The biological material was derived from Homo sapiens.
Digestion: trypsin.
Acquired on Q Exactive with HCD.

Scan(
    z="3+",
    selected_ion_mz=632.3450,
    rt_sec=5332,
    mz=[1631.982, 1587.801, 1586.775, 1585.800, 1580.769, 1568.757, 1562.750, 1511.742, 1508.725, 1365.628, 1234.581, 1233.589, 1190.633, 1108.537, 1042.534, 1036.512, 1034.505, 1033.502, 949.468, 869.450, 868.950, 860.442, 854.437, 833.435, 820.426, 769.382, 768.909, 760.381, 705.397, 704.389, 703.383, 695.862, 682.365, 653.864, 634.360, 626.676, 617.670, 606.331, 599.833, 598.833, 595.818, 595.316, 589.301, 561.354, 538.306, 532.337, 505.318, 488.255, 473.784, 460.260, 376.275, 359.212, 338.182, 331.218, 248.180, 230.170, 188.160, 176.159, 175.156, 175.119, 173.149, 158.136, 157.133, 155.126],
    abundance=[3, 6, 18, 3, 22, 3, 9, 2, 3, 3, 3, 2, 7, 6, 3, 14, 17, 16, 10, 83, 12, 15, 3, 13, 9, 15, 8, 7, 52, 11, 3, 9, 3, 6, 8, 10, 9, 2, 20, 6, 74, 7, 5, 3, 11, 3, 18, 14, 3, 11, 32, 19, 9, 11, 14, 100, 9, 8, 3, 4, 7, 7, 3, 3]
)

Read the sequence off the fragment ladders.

A neutral mass of 1894.013 Da follows from the precursor at m/z 632.3450 with charge 3+.

Reading the y ions from the C-terminus, with water plus a proton (19.018) as the start:
y1 376.275: +357.257 = K(+229.16)
y2 505.318: +129.043 = E
y3 634.360: +129.042 = E
y4 705.397: +71.037 = A
y5 820.426: +115.029 = D
y6 949.468: +129.042 = E
The last y ion falls 945.55 short of MH+, which corresponds to a gap, left open

b series, N-terminal end first, starting from the mass of a proton (1.007):
b1 359.212: +358.205 = E with the terminal +229.16
b2 488.255: +129.043 = E
b3 589.301: +101.046 = T
b? 1190.633: +601.332 = a gap, left open

Given the precursor mass, the b ion at 589.301 and the y ion at 949.468 break bonds that are 357.26 apart: K(+229.16)

The matched peptide reads [TMT6plex]-EETK[TMT6plex]EDAEEK[TMT6plex] and has a calculated mass of 1894.014 Da.

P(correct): 0.99
Annotation:
230.170,tag ion
331.218,a1
359.212,b1
376.275,y1
460.260,a2
473.784,b4^2
488.255,b2
505.318,y2
538.306,b5^2
589.301,b3
595.818,b6^2
634.360,y3
653.864,y7^2
695.862,b8^2
703.383,int TK[TMT6plex]ED
704.389,y8^2
705.397,y4
760.381,b9^2
768.909,y9^2
820.426,y5
949.468,y6
1190.633,b6